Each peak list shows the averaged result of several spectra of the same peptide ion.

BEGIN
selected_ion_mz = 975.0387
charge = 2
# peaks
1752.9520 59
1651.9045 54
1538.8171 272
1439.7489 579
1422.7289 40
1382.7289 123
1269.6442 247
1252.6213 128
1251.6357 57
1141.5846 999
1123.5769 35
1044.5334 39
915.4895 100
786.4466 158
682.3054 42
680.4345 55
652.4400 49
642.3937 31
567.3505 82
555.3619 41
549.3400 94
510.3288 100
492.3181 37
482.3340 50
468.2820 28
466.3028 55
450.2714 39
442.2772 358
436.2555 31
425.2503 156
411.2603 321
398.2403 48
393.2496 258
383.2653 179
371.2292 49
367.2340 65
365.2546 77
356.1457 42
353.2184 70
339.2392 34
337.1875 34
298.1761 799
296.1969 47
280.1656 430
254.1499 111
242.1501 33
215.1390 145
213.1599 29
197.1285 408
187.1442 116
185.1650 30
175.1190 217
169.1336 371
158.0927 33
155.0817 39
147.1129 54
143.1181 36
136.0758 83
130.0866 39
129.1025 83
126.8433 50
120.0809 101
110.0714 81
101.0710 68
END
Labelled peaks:
175.1190 y1 +R
442.2772 y4 +PGI
555.3619 y5 +I
642.3937 y6 +S
786.4466 y8 +GS
915.4895 y9 +E
1044.5334 y10 +E
1141.5846 y11 +P
1269.6442 y12 +Q
1382.7289 y13 +L
1439.7489 y14 +G
1538.8171 y15 +V
1651.9045 y16 +I
1752.9520 y17 +T
197.1285 b2 +PV
298.1761 b3 +T
411.2603 b4 +I
510.3288 b5 +V
567.3505 b6 +G
680.4345 b7 +L
158.0927 y1-17
425.2503 y4-17
1123.5769 y11-18
1251.6357 y12-18
1252.6213 y12-17
1422.7289 y14-17
280.1656 b3-18
393.2496 b4-18
492.3181 b5-18
549.3400 b6-18
169.1336 a2
383.2653 a4
482.3340 a5
652.4400 a7
155.0817 internal PG
185.1650 internal IV-28
187.1442 internal TI-28
213.1599 internal IV
215.1390 internal TI
242.1501 internal LQ
356.1457 internal PEE
371.2292 internal TIVG
398.2403 internal VGLQ
101.0710 imm(Q)
Proposed sequence: PVTIVGLQPEEGSSIPGIR
Match probability: 0.99
Modified residues: none | Elemental formula: C86H145N23O28 | Calculated mass: 1948.0629 Da | Intensity explained: 87% | Species: Escherichia coli

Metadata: Taxonomy: Escherichia coli. Fragment ions were generated by HCD.